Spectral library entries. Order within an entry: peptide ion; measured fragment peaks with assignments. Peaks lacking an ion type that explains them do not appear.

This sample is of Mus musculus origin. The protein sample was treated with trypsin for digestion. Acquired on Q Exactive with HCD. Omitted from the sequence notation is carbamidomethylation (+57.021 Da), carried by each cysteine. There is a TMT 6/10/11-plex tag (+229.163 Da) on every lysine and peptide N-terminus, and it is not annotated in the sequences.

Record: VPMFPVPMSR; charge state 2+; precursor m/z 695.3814
112.087 0.02 Imm-R-NH3
120.081 0.11 Imm-F
158.092 0.04 y1-NH3
175.119 0.13 y1
230.170 1.00 whole tag
245.124 0.04 y2-NH3
262.151 0.02 y2
301.243 0.42 a1
316.132 0.03 int(PMS)
329.238 0.34 b1
344.195 0.01 int(FPV)
376.168 0.09 y3-NH3
473.218 0.17 y4-NH3
490.243 0.08 y4
557.330 0.05 b3
572.288 0.05 y5-NH3
669.337 0.02 y6-NH3
676.403 0.02 a4
686.364 0.11 y6
704.399 0.09 b4
833.432 0.06 y7
872.523 0.01 a6
900.521 0.03 b6
964.471 0.03 y8
1043.516 0.02 y9-H2O
1044.502 0.01 y9-NH3
1061.525 0.51 y9
Confidence: 99%

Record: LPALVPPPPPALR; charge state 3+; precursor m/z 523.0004
112.087 0.04 Imm-R-NH3
158.092 0.03 y1-NH3
175.119 0.22 y1
228.650 0.03 y4++
230.170 1.00 whole tag
277.176 0.25 y5++
282.180 0.07 int(PAL)
315.258 0.18 a1
325.702 0.31 y6++
343.253 0.58 b1
374.228 0.26 y7++
422.755 0.05 y8++
439.266 0.04 y4-NH3
440.307 0.05 b2
456.293 0.14 y4
476.286 0.03 int(PPPAL)
483.348 0.09 a3
511.343 0.50 b3
536.317 0.06 y5-NH3
553.344 0.33 y5
596.432 0.15 a4
624.427 0.67 b4
633.371 0.06 y6-NH3
650.397 0.51 y6
695.501 0.04 a5
723.495 0.19 b5
730.423 0.03 y7-NH3
747.449 0.29 y7
844.502 0.24 y8
Confidence: 99%

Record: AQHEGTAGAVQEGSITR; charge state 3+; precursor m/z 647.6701
102.055 0.19 Imm-E
110.071 1.00 Imm-H
175.119 0.60 y1
230.170 0.58 whole tag
283.665 0.24 b3++
348.187 0.57 b4++
376.697 0.50 b5++
418.215 0.76 b6-H2O++
429.266 0.73 b2
453.735 0.24 b7-H2O++
482.246 0.24 b8-H2O++
491.251 0.57 b8++
526.769 0.17 b9++
533.303 0.41 y5
538.331 0.17 a3
566.324 0.56 b3
662.344 0.28 y6
695.364 0.17 b4
773.375 0.24 y7-NH3
790.404 0.53 y7
889.471 0.23 y8
981.493 0.17 b8
1017.535 0.40 y10
1088.560 0.17 y11
1246.640 0.17 y13
Confidence: 99%

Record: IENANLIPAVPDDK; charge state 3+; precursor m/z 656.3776
141.102 0.26 int(PA-CO)
158.092 0.03 int(NA-CO)
169.097 0.92 int(PA)
185.092 0.03 int(PD-CO)
186.087 0.04 int(NA)
197.128 0.01 int(VP)
200.139 0.02 int(NL-CO)
211.144 0.01 int(IP)
213.087 0.03 int(PD)
228.134 0.01 int(NL)
230.170 0.43 whole tag
268.165 0.15 int(PAV)
282.180 0.02 int(IPA)
315.259 0.08 a1
328.113 0.01 int(PDD)
343.253 0.18 b1
352.194 0.16 y4++
376.275 0.48 y1
401.728 0.02 y5++
444.301 0.02 a2
472.296 0.14 b2
491.301 0.33 y2
558.342 0.02 a3
586.338 0.23 b3
588.314 0.01 y3-H2O
606.328 0.16 y3
685.371 0.02 y4-H2O
703.380 0.82 y4
743.423 0.12 a5
754.392 0.03 b5-NH3
771.418 1.00 b5
802.446 0.06 y5
856.506 0.15 a6
867.476 0.01 b6-NH3
873.482 0.02 y6
884.501 0.47 b6
970.534 0.18 y7
997.585 0.11 b7
Confidence: 99%

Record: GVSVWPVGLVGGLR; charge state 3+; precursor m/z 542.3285
112.087 0.02 Imm-R-NH3
143.118 0.05 int(GL-CO)
157.097 0.02 int(VG)
158.092 0.07 y1-NH3
159.091 1.00 Imm-W
169.133 0.35 int(PV-CO)
171.112 0.04 int(GL)
175.119 0.19 y1
197.128 0.10 int(PV)
214.118 0.02 int(VGG)
228.134 0.02 int(GGL)
230.170 0.23 whole tag
254.149 0.14 int(PVG)
270.181 0.04 int(VGL)
271.175 0.03 y2-NH3
287.191 0.06 b1
327.202 0.02 int(GLVG)
328.197 0.04 y3-NH3
345.223 0.02 y3
358.264 0.07 a2
367.233 0.05 int(PVGL)
385.218 0.09 y4-NH3
386.259 0.15 b2
402.245 0.14 y4
445.296 0.06 a3
455.280 0.09 b3-H2O
473.291 0.57 b3
484.287 0.03 y5-NH3
501.313 0.13 y5
544.364 0.30 a4
554.349 0.10 b4-H2O
572.359 0.54 b4
614.398 0.05 y6
654.392 0.03 y7-NH3
671.418 0.44 y7
730.443 0.10 a5
758.438 0.22 b5
770.486 0.15 y8
867.539 0.22 y9
Confidence: 99%